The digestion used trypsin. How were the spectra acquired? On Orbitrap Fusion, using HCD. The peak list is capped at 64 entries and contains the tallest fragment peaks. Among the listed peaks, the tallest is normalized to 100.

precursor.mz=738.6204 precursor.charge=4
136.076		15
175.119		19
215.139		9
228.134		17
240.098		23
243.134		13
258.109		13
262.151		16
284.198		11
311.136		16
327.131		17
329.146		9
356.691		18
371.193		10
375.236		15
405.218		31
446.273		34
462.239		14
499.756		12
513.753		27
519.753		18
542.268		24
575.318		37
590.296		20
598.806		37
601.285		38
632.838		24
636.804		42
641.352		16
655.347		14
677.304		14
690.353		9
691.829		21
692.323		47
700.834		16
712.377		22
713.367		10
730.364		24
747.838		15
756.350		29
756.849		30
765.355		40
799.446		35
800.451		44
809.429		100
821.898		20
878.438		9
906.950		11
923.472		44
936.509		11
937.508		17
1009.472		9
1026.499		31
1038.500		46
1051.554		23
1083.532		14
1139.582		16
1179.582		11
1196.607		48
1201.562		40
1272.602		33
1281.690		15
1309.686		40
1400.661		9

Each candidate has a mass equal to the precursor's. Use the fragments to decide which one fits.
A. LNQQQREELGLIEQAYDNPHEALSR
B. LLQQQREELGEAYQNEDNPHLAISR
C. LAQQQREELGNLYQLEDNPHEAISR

Candidate A: LNQQQREELGLIEQAYDNPHEALSR. Matched ions (b and y): 31 for A, 4 for B and 13 for C.

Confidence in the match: very strong
Fragment annotation: 136.08 [imm. Y]; 175.12 [y1]; 215.14 [EL-CO internal]; 228.13 [b2]; 240.10 [EQ-H2O internal]; 243.13 [EL internal]; 258.11 [EQ internal]; 262.15 [y2]; 284.20 [LGL internal]; 311.14 [EQA-H2O internal]; 327.13 [DNP internal]; 329.15 [EQA internal]; 356.69 [y6(2+)]; 371.19 [IEQ internal]; 375.24 [y3]; 405.22 [y7(2+)]; 446.27 [y4]; 462.24 [y8(2+)]; 513.75 [b8(2+)]; 519.75 [y9(2+)]; 542.27 [QQRE internal]; 575.32 [y5]; 590.30 [b10-NH3(2+)]; 598.81 [b10(2+)]; 601.29 [y10(2+)]; 636.80 [y11(2+)]; 655.35 [b11(2+)]; 691.83 [y12-H2O(2+)]; 692.32 [y12-NH3(2+)]; 700.83 [y12(2+)]; 712.38 [y6]; 756.35 [y13-H2O(2+)]; 756.85 [y13-H2O(2+) M+1]; 765.36 [y13(2+)]; 809.43 [y7]; 821.90 [y14(2+)]; 878.44 [y15(2+)]; 906.95 [y16(2+)]; 923.47 [y8]; 1009.47 [b8-NH3]; 1026.50 [b8]; 1038.50 [y9]; 1083.53 [y19-H2O(2+)]; 1139.58 [b9]; 1179.58 [b10-NH3]; 1196.61 [b10]; 1201.56 [y10]; 1272.60 [y11]; 1281.69 [a11]; 1309.69 [b11]; 1400.66 [y12]